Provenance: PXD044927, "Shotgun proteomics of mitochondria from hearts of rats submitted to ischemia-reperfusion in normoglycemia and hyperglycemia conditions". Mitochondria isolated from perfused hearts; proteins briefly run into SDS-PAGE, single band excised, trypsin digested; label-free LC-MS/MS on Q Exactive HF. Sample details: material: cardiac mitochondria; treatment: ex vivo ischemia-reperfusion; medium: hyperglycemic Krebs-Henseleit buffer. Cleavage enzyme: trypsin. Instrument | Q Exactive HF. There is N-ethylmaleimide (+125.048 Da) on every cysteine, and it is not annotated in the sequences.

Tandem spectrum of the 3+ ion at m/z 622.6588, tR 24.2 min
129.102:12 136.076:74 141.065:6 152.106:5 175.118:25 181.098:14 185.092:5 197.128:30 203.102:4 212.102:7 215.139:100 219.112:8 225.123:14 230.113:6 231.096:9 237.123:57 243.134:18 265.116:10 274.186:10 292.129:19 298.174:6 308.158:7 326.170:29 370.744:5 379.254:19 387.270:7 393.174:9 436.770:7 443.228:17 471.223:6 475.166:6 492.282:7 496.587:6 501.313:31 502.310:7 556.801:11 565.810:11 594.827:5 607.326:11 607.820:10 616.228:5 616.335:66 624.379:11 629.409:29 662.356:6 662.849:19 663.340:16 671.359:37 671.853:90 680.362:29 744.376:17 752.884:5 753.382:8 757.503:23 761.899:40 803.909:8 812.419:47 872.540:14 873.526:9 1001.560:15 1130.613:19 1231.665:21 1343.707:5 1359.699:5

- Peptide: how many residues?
  Number of residues: 15.

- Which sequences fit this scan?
  1. ELTYQTEEDKKNLVR - firm

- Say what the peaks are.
  136.08,imm(Y)
175.12,y1
203.10,TE-CO internal
212.10,QT-H2O internal
215.14,a2
225.12,b2-H2O
230.11,QT internal
231.10,TE internal
237.12,TY-CO internal
243.13,b2
265.12,TY internal
274.19,y2
292.13,YQ internal
326.17,b3-H2O
370.74,y6-NH3++
379.25,y6++
387.27,y3
393.17,TYQ internal
436.77,y7++
475.17,TEED internal
492.28,y8-H2O++
501.31,y4
556.80,y9-H2O++
565.81,y9++
607.33,y10-H2O++
607.82,y10-NH3++
616.34,y10++
629.41,y5
671.36,y11-H2O++
671.85,y11-NH3++
680.36,y11++
752.88,y12-H2O++
753.38,y12-NH3++
757.50,y6
761.90,y12++
803.91,y13-NH3++
812.42,y13++
1001.56,y8
1130.61,y9
1231.67,y10

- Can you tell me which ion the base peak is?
  That's a2 at m/z 215.139, in other words the first 2 residues (EL), charge 1+, minus CO.